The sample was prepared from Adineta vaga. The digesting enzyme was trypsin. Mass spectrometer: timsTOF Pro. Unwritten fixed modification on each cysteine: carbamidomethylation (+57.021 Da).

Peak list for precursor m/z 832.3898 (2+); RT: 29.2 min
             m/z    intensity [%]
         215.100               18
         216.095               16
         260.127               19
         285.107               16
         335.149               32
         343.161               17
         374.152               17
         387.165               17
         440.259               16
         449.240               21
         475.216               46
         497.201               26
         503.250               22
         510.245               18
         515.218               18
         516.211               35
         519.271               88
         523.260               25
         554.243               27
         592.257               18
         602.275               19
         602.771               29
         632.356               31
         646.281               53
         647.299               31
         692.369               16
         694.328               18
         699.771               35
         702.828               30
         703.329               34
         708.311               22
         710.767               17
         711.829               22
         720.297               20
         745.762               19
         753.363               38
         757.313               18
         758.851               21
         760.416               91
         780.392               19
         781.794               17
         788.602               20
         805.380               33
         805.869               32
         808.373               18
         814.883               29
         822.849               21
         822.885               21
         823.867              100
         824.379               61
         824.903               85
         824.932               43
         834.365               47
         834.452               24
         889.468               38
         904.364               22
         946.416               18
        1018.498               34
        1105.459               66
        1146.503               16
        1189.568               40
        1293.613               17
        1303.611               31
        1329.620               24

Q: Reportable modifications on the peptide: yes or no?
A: The answer is no.

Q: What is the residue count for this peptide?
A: Its length is 15 residues.

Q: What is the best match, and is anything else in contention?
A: SATTNGNEEQLAICR
Chance of being right: 0.99

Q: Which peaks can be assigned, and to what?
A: 260.127 -> b3 | 335.149 -> y2 | 343.161 -> b4-18 | 387.165 -> internal TNGN | 475.216 -> b5 | 515.218 -> b6-17 | 519.271 -> y4 | 632.356 -> y5 | 646.281 -> b7 | 694.328 -> y12-17(2+) | 702.828 -> y12(2+) | 703.329 -> y12(2+) 13C | 753.363 -> y13(2+) | 757.313 -> b8-18 | 760.416 -> y6 | 823.867 -> precursor-17(2+) | 889.468 -> y7 | 904.364 -> b9 | 1018.498 -> y8 | 1189.568 -> y10 | 1303.611 -> y11 | 1329.620 -> b13

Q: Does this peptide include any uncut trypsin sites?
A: No missed cleavages.

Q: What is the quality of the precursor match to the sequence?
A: Compared with the calculated m/z (832.3889), the error amounts to +1.1 ppm.

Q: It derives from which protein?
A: Uncharacterized protein (IZO911_LOCUS10898, A0A813Y4B9, Adineta steineri), residues 161 to 175 (not unique: other genes encoding it, 4).